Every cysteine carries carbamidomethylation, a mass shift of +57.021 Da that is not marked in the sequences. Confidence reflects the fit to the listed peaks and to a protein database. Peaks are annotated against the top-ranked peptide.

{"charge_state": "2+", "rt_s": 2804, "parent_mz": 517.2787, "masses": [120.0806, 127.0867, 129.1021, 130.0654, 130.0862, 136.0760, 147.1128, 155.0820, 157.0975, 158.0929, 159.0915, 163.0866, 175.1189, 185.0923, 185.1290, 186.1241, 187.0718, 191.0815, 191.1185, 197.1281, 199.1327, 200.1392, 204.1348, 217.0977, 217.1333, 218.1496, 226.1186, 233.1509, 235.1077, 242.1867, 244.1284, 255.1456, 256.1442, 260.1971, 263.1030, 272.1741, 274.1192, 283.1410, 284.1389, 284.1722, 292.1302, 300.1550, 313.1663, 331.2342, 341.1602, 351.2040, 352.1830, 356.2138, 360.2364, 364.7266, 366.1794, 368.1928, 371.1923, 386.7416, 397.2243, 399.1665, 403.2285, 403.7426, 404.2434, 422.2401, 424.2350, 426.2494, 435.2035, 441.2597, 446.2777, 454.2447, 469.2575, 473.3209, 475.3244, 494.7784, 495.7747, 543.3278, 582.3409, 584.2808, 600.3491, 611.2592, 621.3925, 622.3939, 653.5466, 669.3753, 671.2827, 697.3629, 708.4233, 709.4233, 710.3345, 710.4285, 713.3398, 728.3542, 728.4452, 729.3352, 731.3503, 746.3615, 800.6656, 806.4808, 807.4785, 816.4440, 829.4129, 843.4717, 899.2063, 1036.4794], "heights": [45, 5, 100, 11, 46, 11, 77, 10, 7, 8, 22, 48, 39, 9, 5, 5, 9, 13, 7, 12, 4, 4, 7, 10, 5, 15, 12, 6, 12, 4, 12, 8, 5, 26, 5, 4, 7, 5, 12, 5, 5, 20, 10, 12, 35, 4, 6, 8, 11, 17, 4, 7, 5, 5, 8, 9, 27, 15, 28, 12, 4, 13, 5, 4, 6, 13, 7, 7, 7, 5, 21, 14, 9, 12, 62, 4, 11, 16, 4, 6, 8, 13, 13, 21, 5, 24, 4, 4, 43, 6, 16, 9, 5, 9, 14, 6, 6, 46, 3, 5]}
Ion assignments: 147.1128 y1 +K | 260.1971 y2 +L | 446.2777 y3 +W | 543.3278 y4 +P | 600.3491 y5 +G | 728.4452 y6 +K | 364.7266 y6^2+ | 843.4717 y7 +D | 422.2401 y7^2+ | 191.0815 b1 +[Carbamyl]-F | 129.1021 y1-H2O | 130.0862 y1-NH3 | 242.1867 y2-H2O | 356.2138 y6-NH3^2+ | 163.0866 a1 | 341.1602 GPW internal | 397.2243 PWL internal | 454.2447 GPWL internal | 469.2575 KGPW internal | 120.0806 imm F | 159.0915 imm W
Candidates, best first:
* [Carbamyl]-FDKGPWLK (prob. 0.99)
PTMs: carbamylation on the N-terminus
Molecular formula: C50H72N12O12
Bond coverage: 7 of 7
Protein match: NADH dehydrogenase [ubiquinone] 1 alpha subcomplex subunit 10, mitochondrial (NDUFA10, O95299)
Residues: 278-285
Organism: Homo sapiens
Precursor neutral mass: 1032.543 Da
Order not shown by the fragments: none

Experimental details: The sample material stems from Homo sapiens. Protein cleavage by trypsin. Acquired with HCD fragmentation.